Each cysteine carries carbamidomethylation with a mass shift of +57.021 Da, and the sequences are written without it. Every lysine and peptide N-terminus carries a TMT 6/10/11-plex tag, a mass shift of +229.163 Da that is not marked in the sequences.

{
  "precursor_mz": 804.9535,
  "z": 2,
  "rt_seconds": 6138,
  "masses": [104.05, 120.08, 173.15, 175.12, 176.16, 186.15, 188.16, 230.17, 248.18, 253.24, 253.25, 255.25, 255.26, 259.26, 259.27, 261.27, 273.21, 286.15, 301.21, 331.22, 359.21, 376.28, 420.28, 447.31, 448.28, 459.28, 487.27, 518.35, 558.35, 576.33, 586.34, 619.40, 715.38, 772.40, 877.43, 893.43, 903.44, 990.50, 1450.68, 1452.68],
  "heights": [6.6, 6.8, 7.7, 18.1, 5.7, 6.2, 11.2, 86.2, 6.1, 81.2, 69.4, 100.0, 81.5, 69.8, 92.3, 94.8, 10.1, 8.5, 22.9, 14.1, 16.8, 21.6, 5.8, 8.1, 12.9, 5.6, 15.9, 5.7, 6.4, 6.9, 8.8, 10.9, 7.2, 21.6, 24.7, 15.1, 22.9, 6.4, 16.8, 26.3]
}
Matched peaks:
m/z 376.28: y1 +K
m/z 447.31: y2 +A
m/z 518.35: y3 +A
m/z 619.40: y4 +T
m/z 301.21: b1 +A
m/z 448.28: b2 +F
m/z 576.33: b3 +Q
m/z 877.43: b6 +EGD
m/z 990.50: b7 +I
m/z 273.21: a1
m/z 420.28: a2
m/z 120.08: F immonium
m/z 230.17: tag ion
Peptide candidates:
1. AFQEGDITAAK (90%)
Modifications: only the fixed ones
Formula: C66[13C]8H119N15[15N]2O22
Share of listed intensity explained: 21%
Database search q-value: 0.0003
From protein: Molecular chaperone HscB (MGAL_10B003529, A0A8B6C339)
Protein positions: 1170-1180
Organism: Mytilus galloprovincialis
Order not fixed by the main ion series: E4-D6
Another precursor seems to contribute: EQVEGMMTAVQR/2 at m/z 804.41, with y1 175.12, b2 487.27, b3 586.34, b4 715.38, b5 772.40, y8 893.43, b6 903.44

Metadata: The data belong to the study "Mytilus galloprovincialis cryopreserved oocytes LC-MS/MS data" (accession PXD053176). Sample source (organism): Mytilus galloprovincialis. The sample: material: oocytes; multiplexed conditions: seawater control, DMSO 1.5 M, ethylene glycol 1.5 M, each cryoprotectant with flash freezing or monitored slow freezing; fraction: 4. Peptides were generated by digestion with trypsin. The peptides were measured on LTQ Orbitrap Elite.